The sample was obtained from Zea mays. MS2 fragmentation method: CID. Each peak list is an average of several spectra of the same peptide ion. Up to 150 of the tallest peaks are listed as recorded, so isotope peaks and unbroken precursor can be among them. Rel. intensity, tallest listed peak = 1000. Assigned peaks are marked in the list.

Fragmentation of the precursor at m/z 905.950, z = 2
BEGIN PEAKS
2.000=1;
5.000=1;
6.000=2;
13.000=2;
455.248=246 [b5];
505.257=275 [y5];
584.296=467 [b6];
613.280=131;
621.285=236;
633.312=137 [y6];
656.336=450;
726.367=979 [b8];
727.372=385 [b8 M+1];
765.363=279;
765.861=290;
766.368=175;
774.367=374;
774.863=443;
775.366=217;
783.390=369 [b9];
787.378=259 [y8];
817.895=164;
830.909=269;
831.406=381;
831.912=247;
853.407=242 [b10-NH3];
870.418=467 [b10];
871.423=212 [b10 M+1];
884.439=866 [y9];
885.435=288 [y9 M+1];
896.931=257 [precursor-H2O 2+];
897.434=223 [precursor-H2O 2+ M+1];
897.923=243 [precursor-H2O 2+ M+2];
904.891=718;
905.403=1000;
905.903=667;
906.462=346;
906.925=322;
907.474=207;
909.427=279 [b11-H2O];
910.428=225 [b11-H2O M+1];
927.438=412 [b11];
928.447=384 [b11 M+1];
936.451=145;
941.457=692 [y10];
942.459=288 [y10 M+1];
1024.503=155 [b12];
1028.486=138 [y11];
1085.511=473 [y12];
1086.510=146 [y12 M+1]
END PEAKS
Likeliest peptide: ALAAQEAAGSGPPGQGTTIN
Confidence in the match: probable
Close rivals: none found
Monoisotopic mass: 1809.8857 Da
Matched intensity: 56%
Order not shown by the fragments: A1-Q5, P13-G14, G16-N20